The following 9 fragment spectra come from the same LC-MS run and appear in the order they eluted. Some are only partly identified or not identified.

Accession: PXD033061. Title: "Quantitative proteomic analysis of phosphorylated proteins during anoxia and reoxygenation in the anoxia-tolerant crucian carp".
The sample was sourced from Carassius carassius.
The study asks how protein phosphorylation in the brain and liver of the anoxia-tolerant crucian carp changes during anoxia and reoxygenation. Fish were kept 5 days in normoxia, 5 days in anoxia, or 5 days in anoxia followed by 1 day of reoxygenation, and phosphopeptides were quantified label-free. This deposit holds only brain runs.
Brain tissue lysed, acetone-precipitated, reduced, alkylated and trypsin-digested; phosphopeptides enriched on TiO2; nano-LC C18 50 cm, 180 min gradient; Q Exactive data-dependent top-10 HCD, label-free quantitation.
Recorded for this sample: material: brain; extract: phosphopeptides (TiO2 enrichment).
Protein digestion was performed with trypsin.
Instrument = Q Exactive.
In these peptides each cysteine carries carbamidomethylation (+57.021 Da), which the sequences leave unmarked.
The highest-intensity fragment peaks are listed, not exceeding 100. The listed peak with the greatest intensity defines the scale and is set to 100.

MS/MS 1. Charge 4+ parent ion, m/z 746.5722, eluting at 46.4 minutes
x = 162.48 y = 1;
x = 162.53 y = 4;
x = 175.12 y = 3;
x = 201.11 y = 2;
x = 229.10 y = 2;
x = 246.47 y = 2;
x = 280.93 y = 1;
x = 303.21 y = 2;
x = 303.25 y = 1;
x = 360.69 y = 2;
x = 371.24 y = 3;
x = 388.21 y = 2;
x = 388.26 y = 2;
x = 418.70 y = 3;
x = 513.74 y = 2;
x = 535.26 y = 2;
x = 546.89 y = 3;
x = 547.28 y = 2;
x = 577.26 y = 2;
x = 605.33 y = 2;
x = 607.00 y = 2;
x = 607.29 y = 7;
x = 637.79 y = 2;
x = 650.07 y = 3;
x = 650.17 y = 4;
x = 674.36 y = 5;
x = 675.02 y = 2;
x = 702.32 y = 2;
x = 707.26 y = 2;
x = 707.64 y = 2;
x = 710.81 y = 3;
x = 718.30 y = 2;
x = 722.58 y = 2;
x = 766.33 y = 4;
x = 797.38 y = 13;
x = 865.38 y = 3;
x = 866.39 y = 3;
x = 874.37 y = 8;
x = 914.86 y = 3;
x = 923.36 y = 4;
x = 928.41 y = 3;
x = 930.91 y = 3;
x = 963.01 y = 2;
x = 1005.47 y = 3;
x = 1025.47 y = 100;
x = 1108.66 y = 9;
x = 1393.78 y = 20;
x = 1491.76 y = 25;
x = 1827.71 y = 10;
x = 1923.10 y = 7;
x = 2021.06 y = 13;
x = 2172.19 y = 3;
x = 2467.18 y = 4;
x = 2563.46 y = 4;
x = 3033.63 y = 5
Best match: KGGKPGSANYES(ph)DEEESLPMSYDEKR
Confidence: possible, 45%
Lower-ranked matches: KGGKPGS(ph)ANYESDEEESLPMSYDEKR (unlikely, 30%); KGGKPGSANYESDEEES(ph)LPMSYDEKR (unlikely, 10%)
The doubt is over which residue is modified.
Neutral mass: 2982.260 Da
Ions assigned (best match): 175.12 y1; 201.11 int(PM-CO); 229.10 int(PM); 303.21 y2; 371.24 b4; 547.28 y4; 797.38 y6; 874.37 b17-H3PO4++; 923.36 b17++; 928.41 y7; 930.91 b18-H3PO4++; 1025.47 y8; 1827.71 b17-H2O

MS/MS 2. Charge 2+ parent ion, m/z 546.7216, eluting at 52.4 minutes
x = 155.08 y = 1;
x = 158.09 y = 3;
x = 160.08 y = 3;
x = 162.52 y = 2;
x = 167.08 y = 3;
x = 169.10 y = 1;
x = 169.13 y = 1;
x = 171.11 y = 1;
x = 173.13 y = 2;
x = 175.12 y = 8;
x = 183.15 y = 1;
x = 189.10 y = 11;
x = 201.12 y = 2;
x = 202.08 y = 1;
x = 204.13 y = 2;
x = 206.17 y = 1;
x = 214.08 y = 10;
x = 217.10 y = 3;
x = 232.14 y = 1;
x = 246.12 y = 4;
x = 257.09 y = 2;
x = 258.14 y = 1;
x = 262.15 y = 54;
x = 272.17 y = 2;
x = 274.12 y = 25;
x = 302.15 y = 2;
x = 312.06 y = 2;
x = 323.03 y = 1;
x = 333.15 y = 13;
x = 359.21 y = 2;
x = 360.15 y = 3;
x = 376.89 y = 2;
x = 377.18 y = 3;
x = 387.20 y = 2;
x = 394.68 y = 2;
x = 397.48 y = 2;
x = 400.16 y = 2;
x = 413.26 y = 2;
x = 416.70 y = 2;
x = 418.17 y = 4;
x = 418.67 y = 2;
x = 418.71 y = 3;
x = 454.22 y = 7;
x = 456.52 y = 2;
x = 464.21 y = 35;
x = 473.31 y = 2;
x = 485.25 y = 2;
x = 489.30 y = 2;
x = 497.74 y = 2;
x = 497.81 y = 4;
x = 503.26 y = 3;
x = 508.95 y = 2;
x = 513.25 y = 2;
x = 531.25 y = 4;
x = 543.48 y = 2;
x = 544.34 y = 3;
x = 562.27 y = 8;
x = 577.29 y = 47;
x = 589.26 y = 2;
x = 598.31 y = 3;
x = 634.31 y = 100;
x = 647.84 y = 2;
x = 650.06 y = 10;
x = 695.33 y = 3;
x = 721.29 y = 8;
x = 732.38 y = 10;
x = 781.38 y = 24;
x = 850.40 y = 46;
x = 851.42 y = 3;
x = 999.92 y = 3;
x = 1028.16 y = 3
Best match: SGS(ph)FGLSDSR
Confidence: probable, 95%
Backbone bonds with an ion: 7 of 9 | From protein: A-kinase anchor protein 8-like isoform X2 (akap8l, A0A6P6N1U5) | Location: 120-129 | Neutral mass: 1091.429 Da | Residues whose order the peaks leave open: S1-S3
Ions assigned: 158.09 y1-NH3; 171.11 int(GL); 173.13 int(LS-CO); 175.12 y1; 201.12 int(LS); 214.08 b3-H3PO4; 258.14 int(GLS); 262.15 y2; 312.06 b3; 360.15 y3-NH3; 377.18 y3; 418.17 b5-H3PO4; 454.22 y9-H3PO4++; 464.21 y4; 531.25 b6-H3PO4; 577.29 y5; 634.31 y6; 781.38 y7; 850.40 y8-H3PO4

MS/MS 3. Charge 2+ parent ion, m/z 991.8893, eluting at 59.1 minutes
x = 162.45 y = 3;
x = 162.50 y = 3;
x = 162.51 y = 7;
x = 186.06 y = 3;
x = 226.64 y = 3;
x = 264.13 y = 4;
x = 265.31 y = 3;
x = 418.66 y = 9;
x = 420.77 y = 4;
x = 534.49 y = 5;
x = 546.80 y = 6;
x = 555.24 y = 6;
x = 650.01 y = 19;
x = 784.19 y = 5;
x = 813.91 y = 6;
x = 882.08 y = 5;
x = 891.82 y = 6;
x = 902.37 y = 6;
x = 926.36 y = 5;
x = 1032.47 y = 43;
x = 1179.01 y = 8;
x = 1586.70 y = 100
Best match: NDS(ph)PPASSDPWGGSSNAEK
Confidence: possible, 40%
Lower-ranked matches: NDSPPAS(ph)SDPWGGSSNAEK (unlikely, 10%); NDSPPASS(ph)DPWGGSSNAEK (unlikely, 5%); none of these (possible, 45%)
The doubt is over which residue is modified.
Neutral mass: 1981.764 Da
Ions assigned (best match): 555.24 int(PPASSD); 926.36 y18-NH3++; 1032.47 y10; 1586.70 y16

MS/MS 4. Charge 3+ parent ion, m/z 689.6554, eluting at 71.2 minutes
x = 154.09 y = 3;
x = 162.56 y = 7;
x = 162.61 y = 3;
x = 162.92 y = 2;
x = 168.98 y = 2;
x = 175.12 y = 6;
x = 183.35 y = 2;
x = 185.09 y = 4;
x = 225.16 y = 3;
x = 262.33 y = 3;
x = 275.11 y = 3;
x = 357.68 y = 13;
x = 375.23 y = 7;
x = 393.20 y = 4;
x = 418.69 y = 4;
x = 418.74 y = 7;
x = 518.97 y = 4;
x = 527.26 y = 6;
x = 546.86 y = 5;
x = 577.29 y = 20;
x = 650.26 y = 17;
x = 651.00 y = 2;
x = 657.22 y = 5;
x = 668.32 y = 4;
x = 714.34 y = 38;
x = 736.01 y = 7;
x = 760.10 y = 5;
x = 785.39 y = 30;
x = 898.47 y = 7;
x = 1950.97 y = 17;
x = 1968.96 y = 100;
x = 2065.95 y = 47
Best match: RVSS(ph)DSSVAEALAHSDSLR
Confidence: unlikely, 35%
Lower-ranked matches: RVS(ph)SDSSVAEALAHSDSLR (unlikely, 30%); RVSSDSS(ph)VAEALAHSDSLR (unlikely, 10%); RVSSDS(ph)SVAEALAHSDSLR (unlikely, 10%)
The doubt is over which residue is modified.
Neutral mass: 2065.944 Da
Ions assigned (best match): 175.12 y1; 357.68 y6++; 375.23 y3; 393.20 y7++; 527.26 b5-H3PO4; 577.29 y5; 714.34 y6; 785.39 y7; 898.47 y8

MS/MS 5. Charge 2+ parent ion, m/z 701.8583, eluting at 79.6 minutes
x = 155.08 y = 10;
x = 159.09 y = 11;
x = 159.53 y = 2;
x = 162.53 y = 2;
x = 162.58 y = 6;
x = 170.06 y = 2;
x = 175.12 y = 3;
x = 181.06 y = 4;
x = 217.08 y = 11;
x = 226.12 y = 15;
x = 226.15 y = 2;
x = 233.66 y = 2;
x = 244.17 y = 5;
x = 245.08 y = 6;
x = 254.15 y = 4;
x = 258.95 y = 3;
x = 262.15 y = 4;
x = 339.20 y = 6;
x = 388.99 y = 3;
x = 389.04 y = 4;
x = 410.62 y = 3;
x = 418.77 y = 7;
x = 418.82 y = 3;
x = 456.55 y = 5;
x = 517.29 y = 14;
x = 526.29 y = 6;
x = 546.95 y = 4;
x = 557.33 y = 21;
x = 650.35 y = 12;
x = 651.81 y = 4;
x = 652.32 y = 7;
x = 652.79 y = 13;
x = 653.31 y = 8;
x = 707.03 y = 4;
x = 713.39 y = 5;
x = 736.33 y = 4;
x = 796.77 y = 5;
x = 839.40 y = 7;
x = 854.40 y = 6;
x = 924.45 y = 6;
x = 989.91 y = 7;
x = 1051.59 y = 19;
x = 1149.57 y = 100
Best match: GPVPQLSS(ph)PVVSR
Confidence: likely, 70%
Lower-ranked matches: GPVPQLS(ph)SPVVSR (unlikely, 25%)
The doubt is over which residue is modified.
From protein: Multiple PDZ domain protein isoform X1 (mpdz, A0A6P6KGU3) | Location: 191-203 | Neutral mass: 1401.702 Da
Ions assigned (best match): 155.08 b2; 175.12 y1; 226.12 int(PQ); 226.15 a3; 254.15 b3; 262.15 y2; 339.20 int(PQL); 526.29 y10-H3PO4++; 557.33 y5; 713.39 y7-H3PO4; 924.45 y8; 1051.59 y10-H3PO4; 1149.57 y10

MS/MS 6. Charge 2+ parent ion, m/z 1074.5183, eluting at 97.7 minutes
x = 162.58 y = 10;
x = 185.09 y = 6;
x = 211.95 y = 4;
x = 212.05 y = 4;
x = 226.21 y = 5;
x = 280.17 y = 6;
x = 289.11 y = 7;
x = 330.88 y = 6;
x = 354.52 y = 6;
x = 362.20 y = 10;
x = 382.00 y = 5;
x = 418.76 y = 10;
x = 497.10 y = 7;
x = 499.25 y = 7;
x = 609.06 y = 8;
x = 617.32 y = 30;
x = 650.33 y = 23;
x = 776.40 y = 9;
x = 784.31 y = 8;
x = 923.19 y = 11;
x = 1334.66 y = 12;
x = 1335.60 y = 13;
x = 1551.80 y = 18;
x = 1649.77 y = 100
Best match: SNSPLPSIQLQAQS(ph)PSASQK
Confidence: probable, 90%
Backbone bonds with an ion: 4 of 19 | Neutral mass: 2147.022 Da | Residues whose order the peaks leave open: S1-S3, P4-L5, P6-S14, P15-A17, S18-K20
Ions assigned: 185.09 int(SP); 289.11 b3; 362.20 y3; 499.25 b5; 617.32 y6; 776.40 y15-H3PO4++; 1551.80 y15-H3PO4; 1649.77 y15

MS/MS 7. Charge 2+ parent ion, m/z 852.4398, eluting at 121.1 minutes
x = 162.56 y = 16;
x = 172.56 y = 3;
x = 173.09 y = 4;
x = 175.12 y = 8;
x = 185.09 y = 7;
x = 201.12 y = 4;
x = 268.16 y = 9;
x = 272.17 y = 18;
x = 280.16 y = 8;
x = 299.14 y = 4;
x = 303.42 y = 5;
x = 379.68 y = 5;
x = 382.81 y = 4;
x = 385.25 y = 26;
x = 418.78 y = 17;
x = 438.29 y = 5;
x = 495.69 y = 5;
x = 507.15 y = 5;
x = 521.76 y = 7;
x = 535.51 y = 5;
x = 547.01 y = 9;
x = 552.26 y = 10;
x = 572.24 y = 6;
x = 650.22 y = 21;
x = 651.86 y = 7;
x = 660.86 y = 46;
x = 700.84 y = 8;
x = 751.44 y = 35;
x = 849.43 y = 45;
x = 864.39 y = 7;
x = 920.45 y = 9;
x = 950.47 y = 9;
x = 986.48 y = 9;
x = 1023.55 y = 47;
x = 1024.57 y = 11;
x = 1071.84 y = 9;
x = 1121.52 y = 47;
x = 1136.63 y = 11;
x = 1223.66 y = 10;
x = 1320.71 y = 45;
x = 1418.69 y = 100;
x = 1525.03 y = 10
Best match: ATLPSLGNTPSLS(ph)PIR
Confidence: probable, 95%
Backbone bonds with an ion: 8 of 15 | Neutral mass: 1702.865 Da | Residues whose order the peaks leave open: A1-T2, P4-L6, G7-N8, P10-L12, P14-I15
Ions assigned: 173.09 b2; 175.12 y1; 185.09 int(PS); 201.12 int(SL); 268.16 b3-H2O; 385.25 y3; 552.26 y4; 660.86 y13-H3PO4++; 700.84 y13-H2O++; 751.44 y7-H3PO4; 849.43 y7; 950.47 y8; 1023.55 y10-H3PO4; 1121.52 y10; 1136.63 y11-H3PO4; 1223.66 y12-H3PO4; 1320.71 y13-H3PO4; 1418.69 y13

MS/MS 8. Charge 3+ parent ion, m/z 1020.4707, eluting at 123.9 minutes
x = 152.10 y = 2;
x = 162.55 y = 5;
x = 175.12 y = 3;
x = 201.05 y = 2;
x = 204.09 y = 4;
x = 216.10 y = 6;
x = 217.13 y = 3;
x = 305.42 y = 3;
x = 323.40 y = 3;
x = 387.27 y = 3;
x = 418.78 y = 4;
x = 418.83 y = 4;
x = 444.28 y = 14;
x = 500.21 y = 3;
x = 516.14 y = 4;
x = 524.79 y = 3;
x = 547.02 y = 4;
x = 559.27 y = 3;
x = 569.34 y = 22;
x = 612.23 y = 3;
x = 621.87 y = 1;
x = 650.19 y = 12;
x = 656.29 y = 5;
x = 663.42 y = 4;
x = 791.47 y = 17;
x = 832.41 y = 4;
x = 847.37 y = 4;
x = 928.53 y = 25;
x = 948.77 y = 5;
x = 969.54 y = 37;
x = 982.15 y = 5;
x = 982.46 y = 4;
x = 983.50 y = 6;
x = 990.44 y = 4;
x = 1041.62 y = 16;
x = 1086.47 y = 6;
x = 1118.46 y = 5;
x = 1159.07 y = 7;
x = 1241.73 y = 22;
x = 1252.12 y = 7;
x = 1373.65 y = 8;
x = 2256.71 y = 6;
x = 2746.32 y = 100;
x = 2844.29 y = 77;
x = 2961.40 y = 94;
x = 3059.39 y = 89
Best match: TNPFGESGGSKSEES(ph)EDSILHQLYIVR
Confidence: unlikely, 30%
Lower-ranked matches: TNPFGESGGS(ph)KSEESEDSILHQLYIVR (unlikely, 25%); TNPFGESGGSKS(ph)EESEDSILHQLYIVR (unlikely, 25%); TNPFGES(ph)GGSKSEESEDSILHQLYIVR (unlikely, 10%)
The doubt is over which residue is modified.
Neutral mass: 3058.390 Da
Ions assigned (best match): 175.12 y1; 216.10 b2; 387.27 y3; 500.21 b5-NH3; 569.34 y9-NH3++; 663.42 y5; 791.47 y6; 928.53 y7; 948.77 y25+++; 990.44 y16-H2O++; 1041.62 y8; 1241.73 y10; 1373.65 y25-H3PO4++; 2746.32 y25-H3PO4; 2844.29 y25; 3059.39 precursor

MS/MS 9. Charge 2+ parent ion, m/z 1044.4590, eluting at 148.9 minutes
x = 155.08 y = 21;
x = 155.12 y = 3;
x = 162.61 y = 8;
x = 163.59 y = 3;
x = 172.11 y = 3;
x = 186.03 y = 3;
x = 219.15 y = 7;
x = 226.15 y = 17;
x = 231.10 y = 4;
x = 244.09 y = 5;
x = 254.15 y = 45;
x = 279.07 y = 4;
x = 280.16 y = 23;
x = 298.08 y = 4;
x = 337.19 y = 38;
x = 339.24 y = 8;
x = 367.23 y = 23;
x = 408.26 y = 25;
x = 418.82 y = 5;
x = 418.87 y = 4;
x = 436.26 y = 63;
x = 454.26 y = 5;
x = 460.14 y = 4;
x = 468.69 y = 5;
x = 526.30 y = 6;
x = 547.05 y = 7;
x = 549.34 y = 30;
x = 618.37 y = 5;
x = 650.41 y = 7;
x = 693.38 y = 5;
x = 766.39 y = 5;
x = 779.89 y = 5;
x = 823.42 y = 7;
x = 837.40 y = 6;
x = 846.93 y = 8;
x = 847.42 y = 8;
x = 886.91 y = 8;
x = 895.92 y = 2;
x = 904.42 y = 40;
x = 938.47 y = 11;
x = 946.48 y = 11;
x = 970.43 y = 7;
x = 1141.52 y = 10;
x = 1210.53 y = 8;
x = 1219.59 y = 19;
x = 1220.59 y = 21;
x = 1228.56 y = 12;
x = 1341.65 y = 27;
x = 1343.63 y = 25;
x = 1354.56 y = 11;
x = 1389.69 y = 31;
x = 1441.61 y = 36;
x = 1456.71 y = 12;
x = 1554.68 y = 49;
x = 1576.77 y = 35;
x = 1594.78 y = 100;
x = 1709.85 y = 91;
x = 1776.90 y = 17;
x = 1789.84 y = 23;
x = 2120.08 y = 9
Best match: S(ph)LPGVLSGSSSPHLGTAYT(ph)P
Confidence: probable, 90%
Backbone bonds with an ion: 7 of 19 | From protein: Chondroitin sulfate proteoglycan 5b isoform X1 (cspg5b, A0A6P6RIY3) | Location: 532-551 | Neutral mass: 2086.903 Da | Residues whose order the peaks leave open: S1-L2, P3-V5, G8-S9, S10-G15, T16-A17, Y18-P20
Ions assigned: 155.08 int(PG); 254.15 int(PGV); 279.07 y2-H2O; 280.16 b3-H3PO4; 337.19 b4-H3PO4; 367.23 int(LPGV); 436.26 b5-H3PO4; 454.26 int(PGVLS); 460.14 y3; 549.34 b6-H3PO4; 693.38 b8-H3PO4; 847.42 b18-H3PO4++; 904.42 y18++; 938.47 y9-H3PO4; 1210.53 y11; 1343.63 y14-H3PO4; 1354.56 y13; 1441.61 y14; 1456.71 b15; 1554.68 y15; 1709.85 y18-H3PO4; 1789.84 y18-H2O